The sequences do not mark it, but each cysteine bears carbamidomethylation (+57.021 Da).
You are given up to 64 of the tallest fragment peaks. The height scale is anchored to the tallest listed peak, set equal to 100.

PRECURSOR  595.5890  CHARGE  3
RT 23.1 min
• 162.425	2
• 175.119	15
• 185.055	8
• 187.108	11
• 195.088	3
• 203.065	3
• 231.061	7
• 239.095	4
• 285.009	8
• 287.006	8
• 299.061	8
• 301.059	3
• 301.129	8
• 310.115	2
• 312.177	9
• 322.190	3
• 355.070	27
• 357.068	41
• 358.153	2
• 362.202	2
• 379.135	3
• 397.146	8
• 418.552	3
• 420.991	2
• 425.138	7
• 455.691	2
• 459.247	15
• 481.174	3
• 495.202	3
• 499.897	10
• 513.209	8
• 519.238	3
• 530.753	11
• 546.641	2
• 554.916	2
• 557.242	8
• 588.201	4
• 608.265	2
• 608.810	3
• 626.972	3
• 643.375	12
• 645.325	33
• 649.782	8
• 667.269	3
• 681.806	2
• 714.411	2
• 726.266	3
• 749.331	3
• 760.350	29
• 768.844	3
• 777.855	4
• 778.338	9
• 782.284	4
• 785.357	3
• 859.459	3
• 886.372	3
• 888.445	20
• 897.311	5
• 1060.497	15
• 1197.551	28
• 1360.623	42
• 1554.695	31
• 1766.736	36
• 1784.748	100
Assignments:
- 175.119: y1
- 312.177: y2
- 459.247: y3
- 645.325: y4
- 760.350: y5
- 888.445: y6
- 1060.497: y8
- 530.753: y8^2+
- 1197.551: y9
- 1360.623: y10
- 499.897: y11^3+
- 1554.695: y12
- 777.855: y12^2+
- 557.242: y13^3+
- 231.061: b2
- 425.138: b4
- 588.201: b5
- 782.284: b7
- 897.311: b8
- 513.209: b9^2+
- 768.844: y12-H2O^2+
- 203.065: a2
- 397.146: a4
- 1784.748: precursor
- 195.088: int(GH)
- 301.129: int(HY)
- 310.115: int(DGH)
- 358.153: int(GHY)
Peptide candidates:
1) DDGHYHGDKDWFHR 99%
Modified residues: none; Formula: C79H101N25O24; Monoisotopic mass: 1783.7451 Da; Mass error: +0.0 ppm; Source protein: Transgelin-3 (LOC113094238, A0A6P6P4Q6); Measured neutral mass: 1783.745 Da; Stretches of unproven order: none

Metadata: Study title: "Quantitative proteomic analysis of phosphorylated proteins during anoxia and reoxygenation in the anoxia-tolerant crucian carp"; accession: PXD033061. Taxon: Carassius carassius. The proteins were cleaved with trypsin. Run on Q Exactive.